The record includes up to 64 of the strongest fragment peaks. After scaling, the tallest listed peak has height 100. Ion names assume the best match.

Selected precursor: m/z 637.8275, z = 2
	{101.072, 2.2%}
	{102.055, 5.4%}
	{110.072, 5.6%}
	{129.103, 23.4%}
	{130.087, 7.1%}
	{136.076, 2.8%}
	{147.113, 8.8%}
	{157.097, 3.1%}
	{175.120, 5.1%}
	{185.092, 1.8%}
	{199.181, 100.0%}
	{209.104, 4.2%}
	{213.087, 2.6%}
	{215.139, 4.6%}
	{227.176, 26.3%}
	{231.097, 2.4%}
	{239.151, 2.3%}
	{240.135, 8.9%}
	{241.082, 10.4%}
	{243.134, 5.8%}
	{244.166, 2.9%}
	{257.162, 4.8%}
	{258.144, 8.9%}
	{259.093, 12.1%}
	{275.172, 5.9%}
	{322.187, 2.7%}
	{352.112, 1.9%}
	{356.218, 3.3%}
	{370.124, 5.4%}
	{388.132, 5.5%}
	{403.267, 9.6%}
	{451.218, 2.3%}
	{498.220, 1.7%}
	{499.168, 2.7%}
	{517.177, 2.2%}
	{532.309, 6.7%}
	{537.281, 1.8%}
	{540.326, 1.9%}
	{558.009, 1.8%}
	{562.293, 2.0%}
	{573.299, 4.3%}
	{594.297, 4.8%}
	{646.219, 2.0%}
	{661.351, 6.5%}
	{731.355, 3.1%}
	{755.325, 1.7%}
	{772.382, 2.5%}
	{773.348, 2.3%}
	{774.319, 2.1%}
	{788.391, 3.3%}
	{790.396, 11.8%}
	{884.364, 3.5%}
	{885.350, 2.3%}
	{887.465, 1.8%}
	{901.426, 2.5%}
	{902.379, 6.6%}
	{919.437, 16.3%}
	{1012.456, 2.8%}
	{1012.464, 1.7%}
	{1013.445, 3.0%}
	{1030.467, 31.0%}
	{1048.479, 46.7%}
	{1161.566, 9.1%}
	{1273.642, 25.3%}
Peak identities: 147.113 -> y1+ +K, 275.172 -> y2+ +Q, 403.267 -> y3+ +K, 532.309 -> y4+ +E, 661.351 -> y5+ +E, 790.396 -> y6+ +E, 919.437 -> y7+ +E, 1048.479 -> y8+ +E, 1161.566 -> y9+ +I, 227.176 -> b2+ +LI, 356.218 -> b3+ +E, 129.103 -> y1-H2O+, 130.087 -> y1-NH3+, 257.162 -> y2-H2O+, 258.144 -> y2-NH3+, 772.382 -> y6-H2O+, 901.426 -> y7-H2O+, 451.218 -> y7-H2O++, 1030.467 -> y8-H2O+, 199.181 -> a2+, 215.139 -> int(IE-CO), 231.097 -> int(EE-CO), 241.082 -> int(EE-H2O), 243.134 -> int(IE), 259.093 -> int(EE), 370.124 -> int(EEE-H2O), 388.132 -> int(EEE), 517.177 -> int(EEEE), 101.072 -> immonium Q, 102.055 -> immonium E
Possible peptides:
  LIEEEEEKQK 0.99
Mods: none
Elemental formula: C54H91N13O22
Precursor error: +0.2 ppm
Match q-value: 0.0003
Protein: Nucleolar protein 10 (NOL10, Q9BSC4)
Position in protein: 457-466
Stretches of unproven order: none

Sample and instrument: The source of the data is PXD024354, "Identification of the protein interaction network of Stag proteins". Sampled organism(s): Homo sapiens. Sample conditions: strain: HCT116 RAD21-mAID-mClover OsTIR1; material: chromatin-bound protein immunoprecipitate. Proteolysis: trypsin. The spectra were recorded on Q Exactive. Multiply charged fragments may be listed at their singly charged m/z, since the data were charge-deconvoluted.